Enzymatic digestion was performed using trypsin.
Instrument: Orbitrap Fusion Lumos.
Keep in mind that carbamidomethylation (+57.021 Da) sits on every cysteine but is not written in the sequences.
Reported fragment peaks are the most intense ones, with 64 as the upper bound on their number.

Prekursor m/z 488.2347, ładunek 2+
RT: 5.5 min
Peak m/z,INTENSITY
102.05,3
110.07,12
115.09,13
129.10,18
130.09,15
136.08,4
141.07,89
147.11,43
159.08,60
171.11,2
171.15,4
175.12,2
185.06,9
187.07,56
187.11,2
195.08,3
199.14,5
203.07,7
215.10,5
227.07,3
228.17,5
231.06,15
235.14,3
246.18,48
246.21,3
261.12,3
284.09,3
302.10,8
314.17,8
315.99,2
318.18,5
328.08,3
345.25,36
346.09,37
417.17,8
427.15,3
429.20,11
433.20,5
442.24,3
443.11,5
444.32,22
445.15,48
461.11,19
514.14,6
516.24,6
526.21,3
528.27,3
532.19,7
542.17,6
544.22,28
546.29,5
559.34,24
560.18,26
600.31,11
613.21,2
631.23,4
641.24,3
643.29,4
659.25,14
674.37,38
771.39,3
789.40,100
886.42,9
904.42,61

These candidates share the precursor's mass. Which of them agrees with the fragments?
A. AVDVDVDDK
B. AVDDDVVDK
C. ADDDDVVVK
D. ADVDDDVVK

C (ADDDDVVVK). Match counts for b and y ions: 3 for A, 3 for B, 10 for C and 7 for D.

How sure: 99%
Fragment ions: 147.11: y(1), 246.18: y(2), 345.25: y(3), 444.32: y(4), 559.34: y(5), 674.37: y(6), 789.40: y(7), 904.42: y(8), 187.07: b(2), 302.10: b(3), 129.10: y(1)-18, 130.09: y(1)-17, 228.17: y(2)-18, 771.39: y(7)-18, 886.42: y(8)-18, 284.09: b(3)-18, 514.14: b(5)-18, 613.21: b(6)-18, 159.08: a(2), 171.15: internal VV-28, 187.11: internal DV-28, 199.14: internal VV, 203.07: internal DD-28, 215.10: internal DV, 231.06: internal DD, 314.17: internal DVV, 346.09: internal DDD, 429.20: internal DDVV, 445.15: internal DDDV, 461.11: internal DDDD